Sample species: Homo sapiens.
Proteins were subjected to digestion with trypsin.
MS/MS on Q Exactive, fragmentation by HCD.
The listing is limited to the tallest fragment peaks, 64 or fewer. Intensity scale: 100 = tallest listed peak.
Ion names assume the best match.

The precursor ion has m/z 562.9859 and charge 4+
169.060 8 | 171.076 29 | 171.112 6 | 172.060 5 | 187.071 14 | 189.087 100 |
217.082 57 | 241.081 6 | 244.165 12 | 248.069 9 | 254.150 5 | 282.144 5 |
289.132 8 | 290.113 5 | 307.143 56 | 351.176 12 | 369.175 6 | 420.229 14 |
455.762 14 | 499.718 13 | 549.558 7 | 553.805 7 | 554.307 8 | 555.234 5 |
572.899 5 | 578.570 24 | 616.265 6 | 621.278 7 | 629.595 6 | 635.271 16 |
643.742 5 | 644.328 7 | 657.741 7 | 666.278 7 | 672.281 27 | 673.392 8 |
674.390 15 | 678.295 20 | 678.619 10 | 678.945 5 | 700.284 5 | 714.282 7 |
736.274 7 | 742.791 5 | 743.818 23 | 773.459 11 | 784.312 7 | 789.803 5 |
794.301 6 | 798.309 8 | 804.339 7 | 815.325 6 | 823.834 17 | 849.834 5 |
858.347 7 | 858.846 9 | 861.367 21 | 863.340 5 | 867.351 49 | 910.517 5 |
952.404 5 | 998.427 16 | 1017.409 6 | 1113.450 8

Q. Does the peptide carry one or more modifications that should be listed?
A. Yes. Modification list: carbamidomethylation on C7, carbamidomethylation on C14 and carbamidomethylation on C18.

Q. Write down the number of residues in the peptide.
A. Number of residues: 19.

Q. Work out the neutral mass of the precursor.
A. The value is 2247.914 Da, the product of (m/z − 1.00728) and 4.

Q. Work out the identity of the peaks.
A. 169.060: internal EG-H2O, 171.112: internal GL, 187.071: internal EG, 189.087: a2+, 217.082: b2+, 248.069: internal SC[Carbamidomethyl], 289.132: y2-H2O+, 290.113: y2-NH3+, 307.143: y2+, 420.229: y3+, 499.718: y8++, 549.558: y13+++, 578.570: y14+++, 616.265: y15+++, 621.278: y10++, 635.271: y16+++, 678.295: y11++, 714.282: b13-H2O++, 743.818: y12++, 794.301: b14-H2O++, 815.325: y13-NH3++, 823.834: y13++, 858.347: y14-H2O++, 858.846: y14-H2O++ iso1, 861.367: y7+, 867.351: y14++, 952.404: y16++, 998.427: y8+, 1113.450: y9+

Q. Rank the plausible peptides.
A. SEEGLSC[Carbamidomethyl]MNKDHGC[Carbamidomethyl]SHIC[Carbamidomethyl]K, probability 99%

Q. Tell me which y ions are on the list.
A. y2, y3, y7, y8, y9, y10, y11, y12, y13, y14, y15 and y16.

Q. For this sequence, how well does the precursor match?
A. Referenced to the computed m/z of 562.9855, the error is +0.7 ppm.